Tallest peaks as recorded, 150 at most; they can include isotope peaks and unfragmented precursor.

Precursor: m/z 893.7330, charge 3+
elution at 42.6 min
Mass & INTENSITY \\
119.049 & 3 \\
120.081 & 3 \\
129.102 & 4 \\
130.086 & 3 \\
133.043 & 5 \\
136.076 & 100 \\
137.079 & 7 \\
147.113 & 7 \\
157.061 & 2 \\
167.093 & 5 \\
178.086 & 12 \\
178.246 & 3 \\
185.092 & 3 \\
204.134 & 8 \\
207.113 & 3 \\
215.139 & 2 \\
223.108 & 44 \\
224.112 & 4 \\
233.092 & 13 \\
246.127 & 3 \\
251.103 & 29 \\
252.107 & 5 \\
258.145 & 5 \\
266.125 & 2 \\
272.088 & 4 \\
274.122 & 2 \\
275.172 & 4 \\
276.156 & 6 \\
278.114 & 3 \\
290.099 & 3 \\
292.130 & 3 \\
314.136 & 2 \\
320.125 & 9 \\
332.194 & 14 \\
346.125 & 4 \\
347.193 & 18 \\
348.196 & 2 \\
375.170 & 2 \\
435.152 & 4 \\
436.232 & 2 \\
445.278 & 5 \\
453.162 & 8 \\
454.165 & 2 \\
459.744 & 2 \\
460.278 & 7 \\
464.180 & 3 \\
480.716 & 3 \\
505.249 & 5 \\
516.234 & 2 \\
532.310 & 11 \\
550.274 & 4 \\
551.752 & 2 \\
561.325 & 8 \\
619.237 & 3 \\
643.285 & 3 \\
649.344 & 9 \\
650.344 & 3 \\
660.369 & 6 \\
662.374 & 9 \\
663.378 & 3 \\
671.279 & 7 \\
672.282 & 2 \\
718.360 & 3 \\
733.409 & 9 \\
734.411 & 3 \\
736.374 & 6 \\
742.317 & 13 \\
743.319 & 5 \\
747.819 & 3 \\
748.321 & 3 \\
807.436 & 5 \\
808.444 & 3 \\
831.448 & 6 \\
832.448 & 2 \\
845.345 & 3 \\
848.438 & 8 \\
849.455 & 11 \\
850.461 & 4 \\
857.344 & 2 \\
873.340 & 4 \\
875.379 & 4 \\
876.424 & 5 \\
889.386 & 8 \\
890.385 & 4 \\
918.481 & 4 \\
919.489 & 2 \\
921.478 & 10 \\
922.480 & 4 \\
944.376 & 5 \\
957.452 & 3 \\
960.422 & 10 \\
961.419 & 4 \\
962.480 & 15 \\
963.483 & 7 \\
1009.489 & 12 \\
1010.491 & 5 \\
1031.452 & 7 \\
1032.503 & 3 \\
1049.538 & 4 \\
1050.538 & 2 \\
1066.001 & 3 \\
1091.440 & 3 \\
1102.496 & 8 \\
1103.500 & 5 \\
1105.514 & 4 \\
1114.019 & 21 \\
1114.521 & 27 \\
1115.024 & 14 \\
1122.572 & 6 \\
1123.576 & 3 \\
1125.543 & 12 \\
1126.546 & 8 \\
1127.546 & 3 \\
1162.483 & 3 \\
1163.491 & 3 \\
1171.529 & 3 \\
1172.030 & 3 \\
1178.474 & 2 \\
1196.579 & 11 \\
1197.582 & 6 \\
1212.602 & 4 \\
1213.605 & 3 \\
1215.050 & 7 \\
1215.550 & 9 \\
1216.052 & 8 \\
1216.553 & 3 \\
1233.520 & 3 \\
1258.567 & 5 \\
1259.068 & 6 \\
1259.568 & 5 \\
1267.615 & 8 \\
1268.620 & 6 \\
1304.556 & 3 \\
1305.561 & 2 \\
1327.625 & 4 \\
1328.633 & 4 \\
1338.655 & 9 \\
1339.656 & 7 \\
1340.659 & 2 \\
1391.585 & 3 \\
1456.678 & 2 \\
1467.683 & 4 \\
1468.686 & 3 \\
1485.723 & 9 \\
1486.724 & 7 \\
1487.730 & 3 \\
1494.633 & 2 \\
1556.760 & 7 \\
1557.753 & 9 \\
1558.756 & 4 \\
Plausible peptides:
1) YSSDPSEYH(+57.02)AFAAAYNDATTIAEK - 0.70
Neutral mass: 2678.177 Da
Fragment assignments:
* 147.113 = y1
* 276.156 = y2
* 347.193 = y3
* 460.278 = y4
* 561.325 = y5
* 662.374 = y6
* 733.409 = y7
* 848.438 = y8
* 962.480 = y9
* 1125.543 = y10
* 1196.579 = y11
* 1267.615 = y12
* 1338.655 = y13
* 1485.723 = y14
* 1556.760 = y15
* 957.452 = y17++
* 1114.019 = y20++
* 1171.529 = y21++
* 1215.050 = y22++
* 1258.567 = y23++
* 251.103 = b2
* 453.162 = b4
* 671.279 = b11++
* 742.317 = b13++
* 129.102 = y1-H2O
* 130.086 = y1-NH3
* 258.145 = y2-H2O
* 1105.514 = y20-NH3++
* 233.092 = b2-H2O
* 320.125 = b3-H2O
* 435.152 = b4-H2O
* 619.237 = b6-H2O
* 223.108 = a2
* 185.092 = internal PS
* 215.139 = internal TI
* 266.125 = internal H(+57.02)A
* 272.088 = internal SSD-H2O
* 278.114 = internal YN
* 290.099 = internal SSD
* 314.136 = internal PSE
* 464.180 = internal AYND
* 120.081 = F immonium
* 136.076 = Y immonium
* 137.079 = Y immonium isotope
* 224.112 = a2 isotope
* 252.107 = b2 isotope
* 348.196 = y3 isotope
* 454.165 = b4 isotope
* 663.378 = y6 isotope
* 734.411 = y7 isotope
* 963.483 = y9 isotope
* 1114.521 = y20++ isotope
* 1115.024 = y20++ 2nd isotope
* 1126.546 = y10 isotope
* 1127.546 = y10 2nd isotope
* 1172.030 = y21++ isotope
* 1197.582 = y11 isotope
* 1215.550 = y22++ isotope
* 1216.052 = y22++ 2nd isotope
* 1216.553 = y22++ 3rd isotope
* 1259.068 = y23++ isotope
* 1259.568 = y23++ 2nd isotope
* 1268.620 = y12 isotope
* 1339.656 = y13 isotope
* 1340.659 = y13 2nd isotope
* 1486.724 = y14 isotope
* 1487.730 = y14 2nd isotope
* 1557.753 = y15 isotope
* 1558.756 = y15 2nd isotope

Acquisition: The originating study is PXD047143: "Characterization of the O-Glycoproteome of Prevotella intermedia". The biological source of the sample is Prevotella intermedia ATCC 25611 = DSM 20706. Recorded for this sample: strain: ATCC 25611. Digestion of the proteins employed trypsin. Source instrument: Orbitrap Fusion Lumos.